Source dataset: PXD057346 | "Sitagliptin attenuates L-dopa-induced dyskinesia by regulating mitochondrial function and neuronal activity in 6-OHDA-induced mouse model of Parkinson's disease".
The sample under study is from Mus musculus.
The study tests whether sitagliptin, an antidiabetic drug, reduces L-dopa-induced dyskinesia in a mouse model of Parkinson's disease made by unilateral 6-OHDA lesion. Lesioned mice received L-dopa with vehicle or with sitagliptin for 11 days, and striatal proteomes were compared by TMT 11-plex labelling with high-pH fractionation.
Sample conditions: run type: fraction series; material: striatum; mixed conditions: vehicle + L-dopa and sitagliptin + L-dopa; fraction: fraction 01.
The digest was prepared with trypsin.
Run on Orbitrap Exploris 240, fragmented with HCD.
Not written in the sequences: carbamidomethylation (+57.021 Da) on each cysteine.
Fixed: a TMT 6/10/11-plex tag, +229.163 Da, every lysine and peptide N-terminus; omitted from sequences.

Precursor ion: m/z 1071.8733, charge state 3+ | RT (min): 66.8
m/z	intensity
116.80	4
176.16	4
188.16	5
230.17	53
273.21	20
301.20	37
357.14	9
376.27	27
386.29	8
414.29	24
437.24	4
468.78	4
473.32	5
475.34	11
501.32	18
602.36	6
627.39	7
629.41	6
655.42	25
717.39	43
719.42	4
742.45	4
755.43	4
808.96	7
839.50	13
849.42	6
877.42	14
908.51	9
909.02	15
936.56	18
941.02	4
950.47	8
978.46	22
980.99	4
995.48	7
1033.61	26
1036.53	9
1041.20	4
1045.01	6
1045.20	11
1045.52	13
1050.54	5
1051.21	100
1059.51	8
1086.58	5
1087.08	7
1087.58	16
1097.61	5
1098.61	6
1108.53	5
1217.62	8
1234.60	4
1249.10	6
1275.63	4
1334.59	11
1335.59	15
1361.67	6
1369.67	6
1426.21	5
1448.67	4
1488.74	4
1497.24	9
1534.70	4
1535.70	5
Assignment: ALSTDCTPSGDLSPLSREPPPSPM(+15.99)VK (99%)
Modifications: oxidation on M24; Chemical formula: C132[13C]8H231N33[15N]2O46S2; Monoisotopic mass: 3212.6463 Da; Precursor error: -15.0 ppm; Intensity explained: 58%; Bond coverage: 13 of 25; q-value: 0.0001; Protein's organism: Mus musculus
Matched peaks:
mz,ion
376.27,y1 +K
475.34,y2 +V
719.42,y4 +PM(+15.99)
1097.61,y8
301.20,b1 +A
414.29,b2 +L
501.32,b3 +S
602.36,b4 +T
717.39,b5 +D
877.42,b6 +C
978.46,b7 +T
1334.59,b11
1534.70,b13 +LS
655.42,y4-CH4SO
742.45,y5-CH4SO
839.50,y6-CH4SO
936.56,y7-CH4SO
1033.61,y8-CH4SO
273.21,a1
386.29,a2
473.32,a3
849.42,a6
950.47,a7
1050.54,precursor-CH4SO^3+
357.14,internal-PSGD
230.17,whole tag
1098.61,y8 13C
1335.59,b11 13C
1535.70,b13 13C